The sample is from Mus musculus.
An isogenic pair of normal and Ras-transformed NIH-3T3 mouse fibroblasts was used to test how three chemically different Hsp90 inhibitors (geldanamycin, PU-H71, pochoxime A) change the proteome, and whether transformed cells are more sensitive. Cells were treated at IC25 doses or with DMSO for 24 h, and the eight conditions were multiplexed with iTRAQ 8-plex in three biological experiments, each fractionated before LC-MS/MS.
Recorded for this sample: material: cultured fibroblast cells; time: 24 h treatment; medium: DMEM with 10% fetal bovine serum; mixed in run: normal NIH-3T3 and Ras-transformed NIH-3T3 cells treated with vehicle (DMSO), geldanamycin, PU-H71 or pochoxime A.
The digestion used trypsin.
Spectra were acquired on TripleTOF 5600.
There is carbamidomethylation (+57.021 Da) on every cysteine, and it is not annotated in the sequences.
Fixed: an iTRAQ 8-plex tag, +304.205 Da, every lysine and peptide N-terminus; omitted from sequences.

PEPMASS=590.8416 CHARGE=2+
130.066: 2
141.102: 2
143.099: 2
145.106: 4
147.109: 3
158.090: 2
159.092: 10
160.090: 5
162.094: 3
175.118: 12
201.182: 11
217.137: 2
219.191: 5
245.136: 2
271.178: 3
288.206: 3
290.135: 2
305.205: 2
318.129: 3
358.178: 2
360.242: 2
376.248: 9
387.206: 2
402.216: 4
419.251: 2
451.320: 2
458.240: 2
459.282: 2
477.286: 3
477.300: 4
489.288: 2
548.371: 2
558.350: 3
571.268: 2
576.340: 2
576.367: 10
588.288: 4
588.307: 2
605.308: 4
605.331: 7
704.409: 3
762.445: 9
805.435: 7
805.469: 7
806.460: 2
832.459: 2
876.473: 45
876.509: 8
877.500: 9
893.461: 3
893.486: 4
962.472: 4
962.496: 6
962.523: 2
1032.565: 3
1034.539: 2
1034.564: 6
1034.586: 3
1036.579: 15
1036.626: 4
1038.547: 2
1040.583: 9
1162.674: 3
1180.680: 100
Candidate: ATVWMLR, firm
PTMs: only the fixed ones
Formula: C47[13C]7H89N14[15N]O12S
Calculated monoisotopic mass: 1179.6741 Da
Precursor mass error: -4.6 ppm
Bond coverage: 6 of 6
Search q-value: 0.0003
Protein match: Chondroitin sulfate proteoglycan 4 (Cspg4, Q8VHY0)
Position in protein: 783-789
Residues the ladder does not order: none
Annotated peaks: y1-NH3 158.09, imm(W) 159.09, y1 175.12, y2-NH3 271.18, y2 288.21, b1 376.25, int TVW 387.21, y3-NH3 402.22, y3 419.25, b2-H2O 459.28, b2 477.30, a3 548.37, b3-H2O 558.35, b3 576.37, y4-NH3 588.29, y4 605.33, b4 762.45, y6 805.44, b5 893.49, p 1180.68